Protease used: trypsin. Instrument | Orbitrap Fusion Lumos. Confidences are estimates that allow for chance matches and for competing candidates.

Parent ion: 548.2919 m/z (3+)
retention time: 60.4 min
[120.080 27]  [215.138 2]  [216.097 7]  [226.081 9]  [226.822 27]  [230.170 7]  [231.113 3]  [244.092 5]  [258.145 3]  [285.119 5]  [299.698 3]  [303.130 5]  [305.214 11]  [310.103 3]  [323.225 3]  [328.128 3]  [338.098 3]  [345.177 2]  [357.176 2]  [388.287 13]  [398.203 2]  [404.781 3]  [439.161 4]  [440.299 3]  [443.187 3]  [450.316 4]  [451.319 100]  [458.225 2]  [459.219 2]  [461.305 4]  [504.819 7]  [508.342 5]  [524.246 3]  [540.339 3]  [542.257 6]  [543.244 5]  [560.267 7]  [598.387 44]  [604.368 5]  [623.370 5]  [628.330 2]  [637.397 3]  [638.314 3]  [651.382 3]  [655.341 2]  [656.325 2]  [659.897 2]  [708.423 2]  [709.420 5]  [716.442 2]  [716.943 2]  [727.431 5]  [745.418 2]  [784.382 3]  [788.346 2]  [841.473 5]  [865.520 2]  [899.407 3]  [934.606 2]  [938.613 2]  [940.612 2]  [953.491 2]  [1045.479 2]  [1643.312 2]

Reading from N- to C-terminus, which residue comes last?
K, that is, lysine.

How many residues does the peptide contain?
Residue count: 12.

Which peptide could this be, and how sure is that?
TGVSNTLENEFK[+304.2071] (firm, 99%)

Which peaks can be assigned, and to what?
  120.080 Imm-F
  215.138 int TL
  216.097 int NT
  226.081 int EN-H2O
  244.092 int EN
  258.145 b3
  285.119 int SNT-H2O
  299.698 y2(2+)
  303.130 int SNT
  305.214 intact tag
  345.177 b4
  357.176 int LEN
  451.319 y1
  458.225 int NTLE
  459.219 b5
  542.257 b6-H2O
  543.244 b6-NH3
  560.267 b6
  598.387 y2
  655.341 b7-H2O
  656.325 b7-NH3
  709.420 y3-H2O
  727.431 y3
  784.382 b8-H2O
  841.473 y4
  899.407 b9-NH3
  953.491 y5-NH3
  1045.479 b10